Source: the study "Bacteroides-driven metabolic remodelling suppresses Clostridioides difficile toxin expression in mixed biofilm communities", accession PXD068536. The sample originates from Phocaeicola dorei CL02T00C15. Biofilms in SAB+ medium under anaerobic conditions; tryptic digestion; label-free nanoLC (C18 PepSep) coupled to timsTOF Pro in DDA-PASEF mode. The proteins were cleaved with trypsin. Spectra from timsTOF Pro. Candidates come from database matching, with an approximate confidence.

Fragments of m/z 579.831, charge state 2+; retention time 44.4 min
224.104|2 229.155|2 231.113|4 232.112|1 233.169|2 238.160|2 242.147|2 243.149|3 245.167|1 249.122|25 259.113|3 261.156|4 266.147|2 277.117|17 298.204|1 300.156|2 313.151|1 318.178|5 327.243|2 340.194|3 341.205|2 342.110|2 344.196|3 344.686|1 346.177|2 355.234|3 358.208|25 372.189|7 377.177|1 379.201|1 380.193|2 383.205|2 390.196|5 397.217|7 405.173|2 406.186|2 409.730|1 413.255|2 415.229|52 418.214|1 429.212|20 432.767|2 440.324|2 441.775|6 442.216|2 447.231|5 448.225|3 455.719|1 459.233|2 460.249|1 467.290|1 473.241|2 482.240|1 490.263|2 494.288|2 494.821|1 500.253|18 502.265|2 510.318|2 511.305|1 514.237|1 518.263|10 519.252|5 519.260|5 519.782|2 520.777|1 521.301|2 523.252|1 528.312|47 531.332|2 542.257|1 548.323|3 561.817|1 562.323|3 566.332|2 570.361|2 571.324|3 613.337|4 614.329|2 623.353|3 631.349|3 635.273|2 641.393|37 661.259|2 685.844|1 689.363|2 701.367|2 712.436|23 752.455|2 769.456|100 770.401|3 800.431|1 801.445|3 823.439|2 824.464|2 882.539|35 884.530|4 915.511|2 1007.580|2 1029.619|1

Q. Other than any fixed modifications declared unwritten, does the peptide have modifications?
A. No modifications to list.

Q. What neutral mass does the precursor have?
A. Evaluating 2 × (m/z − 1.00728) gives 1157.647 Da.

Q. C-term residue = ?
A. K, lysine.

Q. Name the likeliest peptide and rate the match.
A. EFIGAIIGPGGK (0.99)

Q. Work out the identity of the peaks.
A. 769.456 (y9), 415.229 (y5), 528.312 (y6), 641.393 (y7), 882.539 (y10), 249.122 (a2), 358.208 (y4), 712.436 (y8), 429.212 (b4-H2O), 500.253 (b5-H2O), 277.117 (b2), 518.263 (b5), 372.189 (b3-H2O), 441.775 (y10^2+), 447.231 (b4), 390.196 (b3), 318.178 (internal FIG), 613.337 (b6-H2O), 261.156 (y3), 801.445 (b8), 355.234 (internal IGAI), 571.324 (prec-NH3^2+), 259.113 (b2-H2O), 631.349 (b6), 490.263 (a5), 1029.619 (y11)